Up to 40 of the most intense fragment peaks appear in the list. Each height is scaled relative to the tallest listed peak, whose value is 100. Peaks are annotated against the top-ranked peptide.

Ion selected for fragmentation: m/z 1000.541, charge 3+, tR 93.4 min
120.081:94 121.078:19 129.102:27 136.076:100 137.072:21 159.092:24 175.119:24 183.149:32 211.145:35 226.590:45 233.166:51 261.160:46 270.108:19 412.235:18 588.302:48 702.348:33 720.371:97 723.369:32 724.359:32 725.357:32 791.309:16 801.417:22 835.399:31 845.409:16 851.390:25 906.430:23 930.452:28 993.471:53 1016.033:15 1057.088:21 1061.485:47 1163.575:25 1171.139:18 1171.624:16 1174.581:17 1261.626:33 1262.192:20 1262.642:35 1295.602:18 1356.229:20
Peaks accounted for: y5+ (588.302), y6+ +N (702.348), y7+ +V (801.417), y8+ +E (930.452), y9+ +M (1061.485), y10+ +I (1174.581), y11+ +S (1261.626), b2+ +FI (261.160), y1-H2O+ (129.102), a2+ (233.166), internal PWK (412.235), imm. F (120.081), imm. W (159.092)
Sequence: FIPLPWKPELVFTGLSIMEVNPETNK - 90%
PTMs: none | Molecular formula: C142H219N31O38S | Calculated mass: 2998.5878 Da | Intensity explained: 37% | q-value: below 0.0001

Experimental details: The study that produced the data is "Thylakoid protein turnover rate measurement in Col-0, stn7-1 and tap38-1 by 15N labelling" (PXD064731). Sample source (organism): Arabidopsis thaliana. Sample conditions: strain: Col-0; genotype: wild type; treatment: 15N metabolic labelling. The proteins underwent trypsin digestion. MS/MS on Orbitrap Exploris 240, fragmentation by HCD.